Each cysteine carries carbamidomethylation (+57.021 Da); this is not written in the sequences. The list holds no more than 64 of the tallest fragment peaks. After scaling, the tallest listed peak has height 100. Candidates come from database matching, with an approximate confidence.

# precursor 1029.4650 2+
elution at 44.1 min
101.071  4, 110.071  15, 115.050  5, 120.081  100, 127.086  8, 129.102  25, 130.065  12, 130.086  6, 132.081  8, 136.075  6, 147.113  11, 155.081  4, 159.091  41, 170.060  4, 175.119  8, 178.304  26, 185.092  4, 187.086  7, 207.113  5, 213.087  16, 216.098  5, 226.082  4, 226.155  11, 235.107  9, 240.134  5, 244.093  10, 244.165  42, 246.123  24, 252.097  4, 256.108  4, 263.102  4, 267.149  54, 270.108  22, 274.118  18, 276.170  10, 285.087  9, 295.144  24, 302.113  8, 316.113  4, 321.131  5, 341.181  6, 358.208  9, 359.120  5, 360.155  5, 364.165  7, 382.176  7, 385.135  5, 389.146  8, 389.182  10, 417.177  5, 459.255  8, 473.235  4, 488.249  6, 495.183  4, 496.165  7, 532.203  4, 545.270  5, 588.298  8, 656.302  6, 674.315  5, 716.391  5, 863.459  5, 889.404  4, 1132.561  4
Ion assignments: 147.113 y1 +K, 244.165 y2 +P, 358.208 y3 +N, 459.255 y4 +T, 588.298 y5 +E, 716.391 y6 +K, 863.459 y7 +F, 1132.561 y10 +GPD, 295.144 b2 +FF, 382.176 b3 +S, 129.102 y1-H2O, 130.086 y1-NH3, 226.155 y2-H2O, 341.181 y3-NH3, 364.165 b3-H2O, 267.149 a2, 127.086 internal GP-CO, 155.081 internal GP, 185.092 internal PD-CO, 207.113 internal FS-CO, 213.087 internal PD, 216.098 internal TN, 235.107 internal FS, 244.093 internal DQ, 246.123 internal SW-CO, 256.108 internal SW-H2O, 263.102 internal DF, 270.108 internal DGP, 274.118 internal SW, 276.170 internal FK, 302.113 internal WD, 359.120 internal DQD, 360.155 internal PDF, 385.135 internal DGPD, 389.146 internal SWD, 417.177 internal GPDF, 473.235 internal KETN, 488.249 internal PDFK, 101.071 imm Q, 120.081 imm F, 159.091 imm W
First choice: FFSWDQDGPDFKETNPK [99%]
Theoretical neutral mass: 2056.9167 Da; Cleavages seen: 10 of 16; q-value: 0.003; Specificity: one end was not made by the enzyme; Residues the ladder does not order: W4-D7, G8-D10

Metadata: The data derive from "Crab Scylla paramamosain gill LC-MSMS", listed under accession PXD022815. Sample species: Scylla paramamosain. For digestion, trypsin was used. Instrument: Orbitrap Fusion Lumos (fragmentation by HCD).